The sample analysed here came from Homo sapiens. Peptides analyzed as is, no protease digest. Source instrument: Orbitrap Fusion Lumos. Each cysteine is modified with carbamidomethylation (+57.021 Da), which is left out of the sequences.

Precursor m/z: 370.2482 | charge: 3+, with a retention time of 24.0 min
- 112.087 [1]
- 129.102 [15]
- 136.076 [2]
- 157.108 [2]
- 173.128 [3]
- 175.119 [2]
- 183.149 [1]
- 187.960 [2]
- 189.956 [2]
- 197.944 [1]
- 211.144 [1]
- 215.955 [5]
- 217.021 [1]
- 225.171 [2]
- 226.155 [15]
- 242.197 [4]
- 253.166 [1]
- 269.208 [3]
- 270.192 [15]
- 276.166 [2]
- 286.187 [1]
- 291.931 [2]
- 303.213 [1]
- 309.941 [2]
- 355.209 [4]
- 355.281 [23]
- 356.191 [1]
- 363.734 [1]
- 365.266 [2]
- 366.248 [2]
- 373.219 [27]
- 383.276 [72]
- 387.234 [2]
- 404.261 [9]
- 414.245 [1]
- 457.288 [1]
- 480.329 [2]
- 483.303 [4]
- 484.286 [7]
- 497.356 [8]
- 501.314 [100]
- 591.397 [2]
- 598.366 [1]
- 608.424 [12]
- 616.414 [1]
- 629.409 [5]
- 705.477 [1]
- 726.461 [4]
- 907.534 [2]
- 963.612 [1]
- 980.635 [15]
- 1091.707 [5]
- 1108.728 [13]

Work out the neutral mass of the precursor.
It is 1107.723 Da, since (m/z − 1.00728) × 3 gives that value.

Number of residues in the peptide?
9 residues.

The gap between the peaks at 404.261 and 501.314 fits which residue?
Measured gap 97.053 versus residue mass 97.053: a match to proline (P).

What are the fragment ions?
303.213: y2 +RK | 404.261: y3 +T | 501.314: y4 +P | 629.409: y5 +K | 726.461: y6 +P | 363.734: y6++ | 270.192: b2 +RI | 383.276: b3 +L | 480.329: b4 +P | 608.424: b5 +K | 705.477: b6 +P | 129.102: y1-H2O | 286.187: y2-NH3 | 387.234: y3-NH3 | 483.303: y4-H2O | 484.286: y4-NH3 | 253.166: b2-NH3 | 365.266: b3-H2O | 366.248: b3-NH3 | 591.397: b5-NH3 | 242.197: a2 | 355.281: a3 | 1108.728: p | 183.149: internal LP-CO | 211.144: internal LP | 226.155: internal PK | 355.209: internal PTR | 112.087: imm R-NH3

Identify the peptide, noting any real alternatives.
  RILPKPTRK	near certain

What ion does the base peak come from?
m/z 501.314, ion y4, the last 4 residues (PTRK), charge 1+.